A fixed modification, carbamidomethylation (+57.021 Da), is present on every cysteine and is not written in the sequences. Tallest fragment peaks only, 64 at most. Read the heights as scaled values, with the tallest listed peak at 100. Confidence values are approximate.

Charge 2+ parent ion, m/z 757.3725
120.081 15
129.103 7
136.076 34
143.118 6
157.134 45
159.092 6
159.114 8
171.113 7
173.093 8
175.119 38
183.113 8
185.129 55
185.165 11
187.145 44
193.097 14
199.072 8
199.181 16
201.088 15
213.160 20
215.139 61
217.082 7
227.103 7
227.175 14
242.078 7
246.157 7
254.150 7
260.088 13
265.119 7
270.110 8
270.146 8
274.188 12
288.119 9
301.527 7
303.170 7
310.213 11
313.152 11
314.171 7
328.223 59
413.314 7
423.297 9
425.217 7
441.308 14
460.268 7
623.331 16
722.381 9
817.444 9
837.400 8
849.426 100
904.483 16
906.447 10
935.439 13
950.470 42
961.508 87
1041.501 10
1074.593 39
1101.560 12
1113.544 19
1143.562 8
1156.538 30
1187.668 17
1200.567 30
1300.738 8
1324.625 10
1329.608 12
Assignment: LAESYTPEYWVR
Confidence: high, 99%
Lower-ranked matches: nothing close
Calculated monoisotopic mass: 1512.7249 Da | Bonds covered: 9 of 11 | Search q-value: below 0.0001 | Residues whose order the peaks leave open: L1-A2, P7-E8
Fragment matches: 136.076 = imm. Y, 157.134 = a(2), 159.092 = imm. W, 175.119 = y(1), 185.129 = b(2), 270.110 = internal AES-H2O, 274.188 = y(2), 288.119 = internal AES, 314.171 = b(3), 425.217 = y(6)^2, 460.268 = y(3), 623.331 = y(4), 849.426 = y(6), 950.470 = y(7), 1113.544 = y(8), 1200.567 = y(9), 1329.608 = y(10)

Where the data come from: Sample species: Streptomyces peucetius subsp. caesius. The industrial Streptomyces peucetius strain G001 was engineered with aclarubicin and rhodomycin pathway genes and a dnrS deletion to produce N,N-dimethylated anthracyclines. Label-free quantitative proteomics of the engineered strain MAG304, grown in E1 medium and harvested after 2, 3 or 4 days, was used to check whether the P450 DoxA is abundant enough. Protease for the digest: trypsin. Spectra were acquired by HCD fragmentation; the instrument was Q Exactive HF.